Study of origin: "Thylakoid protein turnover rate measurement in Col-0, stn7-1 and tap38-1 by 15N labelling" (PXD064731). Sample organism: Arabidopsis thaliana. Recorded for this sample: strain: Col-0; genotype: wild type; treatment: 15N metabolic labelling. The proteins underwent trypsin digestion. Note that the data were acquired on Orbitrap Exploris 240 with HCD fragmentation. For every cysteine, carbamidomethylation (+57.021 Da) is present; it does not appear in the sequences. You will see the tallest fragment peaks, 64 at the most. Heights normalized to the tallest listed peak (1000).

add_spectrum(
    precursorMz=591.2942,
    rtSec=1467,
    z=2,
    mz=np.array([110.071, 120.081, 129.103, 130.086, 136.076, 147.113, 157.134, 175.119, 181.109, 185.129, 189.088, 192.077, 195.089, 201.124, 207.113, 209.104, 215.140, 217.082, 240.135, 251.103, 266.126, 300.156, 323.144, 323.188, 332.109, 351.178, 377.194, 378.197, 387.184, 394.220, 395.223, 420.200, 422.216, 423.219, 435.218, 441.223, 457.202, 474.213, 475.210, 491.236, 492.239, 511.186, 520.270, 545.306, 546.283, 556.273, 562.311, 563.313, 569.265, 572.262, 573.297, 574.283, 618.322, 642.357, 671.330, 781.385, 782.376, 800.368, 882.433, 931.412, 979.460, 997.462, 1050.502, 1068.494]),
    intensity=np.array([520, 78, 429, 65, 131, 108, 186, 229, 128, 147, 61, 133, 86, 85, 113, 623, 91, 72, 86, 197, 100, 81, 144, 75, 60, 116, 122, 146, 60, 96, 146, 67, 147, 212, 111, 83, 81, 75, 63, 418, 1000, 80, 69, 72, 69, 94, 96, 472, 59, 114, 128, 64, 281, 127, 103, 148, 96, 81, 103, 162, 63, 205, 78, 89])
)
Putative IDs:
* LADTYGSGELR (prob. 99%)
Modifications: none; Elemental formula: C50H80N14O19; Precursor error: +1.2 ppm; Share of listed intensity explained: 16%; Backbone bonds with an ion: 6 of 10; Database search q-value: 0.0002; Neutral mass: 1180.574 Da; Stretches of unproven order: G6-L10
Fragment assignments: {"immonium Y": 136.076, "a2+": 157.134, "y1+": 175.119, "b2+": 185.129, "b3+": 300.156, "y6+": 618.322, "y7+": 781.385, "y8+": 882.433, "y9+": 997.462, "y10+": 1068.494}